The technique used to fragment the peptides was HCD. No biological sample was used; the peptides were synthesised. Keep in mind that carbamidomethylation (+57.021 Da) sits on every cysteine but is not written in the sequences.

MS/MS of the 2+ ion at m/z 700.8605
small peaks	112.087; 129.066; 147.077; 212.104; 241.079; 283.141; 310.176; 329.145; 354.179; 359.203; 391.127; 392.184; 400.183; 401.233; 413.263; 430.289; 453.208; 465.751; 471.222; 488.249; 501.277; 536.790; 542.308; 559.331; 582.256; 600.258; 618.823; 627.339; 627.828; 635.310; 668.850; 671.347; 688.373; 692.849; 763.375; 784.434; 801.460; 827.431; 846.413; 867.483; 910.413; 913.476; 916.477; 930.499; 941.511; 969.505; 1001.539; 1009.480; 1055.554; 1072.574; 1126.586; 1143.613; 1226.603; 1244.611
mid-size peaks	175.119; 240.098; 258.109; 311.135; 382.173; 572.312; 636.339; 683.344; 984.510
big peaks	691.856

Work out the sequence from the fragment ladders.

Charge 2+ and m/z 700.8605 put the neutral mass of the precursor at 1399.706 Da.

The y series is read from the C-terminus and starts from water plus a proton (19.018):
y1 175.119: +156.101 = R
y3 430.289: +255.170 = a gap (could be R + V, in either order)
y4 559.331: +129.042 = E
y5 688.373: +129.042 = E
y6 801.460: +113.087 = L/I
y7 930.499: +129.039 = E
y8 1001.539: +71.040 = A
y9 1072.574: +71.035 = A
y10 1143.613: +71.039 = A
Delta mass, final y ion to intact peptide (MH+): 257.10 = a gap (could be A + W, or C(+57.02) + P, or E + Q, in either order)

Here is the b series, read from the N-terminus and starting from a proton (1.007):
b2 258.109: +257.102 = a gap (could be A + W, or C(+57.02) + P, or E + Q, in either order)
b3 329.145: +71.036 = A
b4 400.183: +71.038 = A
b5 471.222: +71.039 = A
b6 600.258: +129.036 = E
b(n) 1226.603: +626.345 = an unresolved gap
How far from the last b ion to MH+ minus water? 156.10 = R

That gives <gap 257.102>AAAELEE<gap 255.170>R; these steps do not settle the rest. I and L are not distinguished.

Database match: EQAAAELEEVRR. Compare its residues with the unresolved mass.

257.102: EQ, 257.101 by calculation
255.170: VR, 255.170 by calculation
Total: 1399.706 Da calculated, 1399.706 Da from the precursor.

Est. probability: 0.99
Ions assigned:
112.087 Imm-R-NH3
175.119 y1
240.098 b2-H2O
241.079 b2-NH3
258.109 b2
311.135 b3-H2O
329.145 b3
382.173 b4-H2O
400.183 b4
401.233 y6++
413.263 y3-NH3
430.289 y3
453.208 b5-H2O
465.751 y7++
471.222 b5
501.277 y8++
536.790 y9++
542.308 y4-NH3
559.331 y4
572.312 y10++
582.256 b6-H2O
600.258 b6
627.339 y11-H2O++
627.828 y11-NH3++
636.339 y11++
671.347 y5-NH3
688.373 y5
691.856 precursor-H2O++
784.434 y6-NH3
801.460 y6
913.476 y7-NH3
930.499 y7
984.510 y8-NH3
1001.539 y8
1055.554 y9-NH3
1072.574 y9
1126.586 y10-NH3
1143.613 y10
1226.603 b11